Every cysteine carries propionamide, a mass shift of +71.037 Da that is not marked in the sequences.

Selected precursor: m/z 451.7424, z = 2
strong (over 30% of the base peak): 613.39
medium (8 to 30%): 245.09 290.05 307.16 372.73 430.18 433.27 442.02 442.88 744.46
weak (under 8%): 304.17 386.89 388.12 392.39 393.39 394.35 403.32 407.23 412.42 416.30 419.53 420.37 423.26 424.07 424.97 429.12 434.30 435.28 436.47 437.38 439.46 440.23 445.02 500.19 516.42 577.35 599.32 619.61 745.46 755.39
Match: TGMPLVER
Est. probability: 99%
Modified residues: none
Molecular formula: C38H67N11O12S
Precursor mass error: +1.2 ppm
Explained intensity: 61%
Backbone bonds with an ion: 5 of 7
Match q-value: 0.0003
Protein match: Ion-translocating oxidoreductase complex subunit C (rnfC, Q18AZ5)
Location: 278-285
Neutral mass: 901.470 Da
Residues the ladder does not order: T1-G2, E7-R8
Labelled peaks: 613.39 [y5] | 442.88 [precursor-H2O++] | 290.05 [b3] | 372.73 [y6++] | 307.16 [y5++] | 744.46 [y6] | 745.46 [y6 isotope] | 403.32 [y3] | 304.17 [y2] | 599.32 [b6] | 516.42 [y4] | 500.19 [b5]

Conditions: Taxon: Clostridioides difficile 630. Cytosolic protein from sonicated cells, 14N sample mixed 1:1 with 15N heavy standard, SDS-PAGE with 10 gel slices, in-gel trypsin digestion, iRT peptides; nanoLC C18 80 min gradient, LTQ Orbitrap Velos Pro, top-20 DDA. Sample conditions: strain: 630Δerm; material: cells; extract: cytosolic protein fraction; medium: brain heart infusion (BHI) complex medium; time: late exponential phase; internal standard: 15N-labelled cells grown on 15N-CDCM. Proteins were digested with trypsin. The fragmentation method was CID, and the measurements were made on LTQ Orbitrap Velos. Fragments were measured at unit resolution, so match them within 0.5 m/z.